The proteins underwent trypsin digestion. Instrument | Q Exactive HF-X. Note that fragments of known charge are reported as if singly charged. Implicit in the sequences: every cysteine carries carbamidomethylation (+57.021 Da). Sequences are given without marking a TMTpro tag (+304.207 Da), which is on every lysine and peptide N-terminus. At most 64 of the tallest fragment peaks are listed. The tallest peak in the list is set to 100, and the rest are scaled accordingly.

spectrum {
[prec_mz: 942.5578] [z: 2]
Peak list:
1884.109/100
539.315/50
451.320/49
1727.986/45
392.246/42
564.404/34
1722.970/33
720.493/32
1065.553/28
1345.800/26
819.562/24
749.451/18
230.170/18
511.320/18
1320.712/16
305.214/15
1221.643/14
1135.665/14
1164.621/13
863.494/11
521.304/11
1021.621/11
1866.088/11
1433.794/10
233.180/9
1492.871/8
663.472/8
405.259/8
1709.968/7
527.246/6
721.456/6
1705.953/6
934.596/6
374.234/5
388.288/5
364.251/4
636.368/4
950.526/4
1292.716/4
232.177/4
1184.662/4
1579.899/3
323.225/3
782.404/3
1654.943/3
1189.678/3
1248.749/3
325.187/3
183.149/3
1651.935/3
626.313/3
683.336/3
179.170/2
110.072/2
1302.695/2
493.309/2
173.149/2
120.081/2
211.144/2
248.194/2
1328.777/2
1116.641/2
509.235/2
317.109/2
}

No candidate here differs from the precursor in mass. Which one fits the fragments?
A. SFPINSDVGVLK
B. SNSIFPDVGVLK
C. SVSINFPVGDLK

Answer: A

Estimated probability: 99%
Assignments: 451.32: y1, 564.40: y2, 663.47: y3, 720.49: y4, 819.56: y5, 934.60: y6, 1021.62: y7, 1135.67: y8, 1248.75: y9, 1345.80: y10, 1492.87: y11, 392.25: b1, 539.32: b2, 636.37: b3, 749.45: b4, 863.49: b5, 950.53: b6, 1065.55: b7, 1164.62: b8, 1221.64: b9, 1320.71: b10, 1433.79: b11, 1328.78: y10-NH3, 521.30: b2-H2O, 1302.70: b10-H2O, 364.25: a1, 721.46: a4, 1292.72: a10, 1884.11: p, 183.15: int(PI-CO), 211.14: int(PI), 317.11: int(NSD), 325.19: int(PIN), 527.25: int(PINSD), 626.31: int(PINSDV), 120.08: immonium F, 305.21: cleaved tag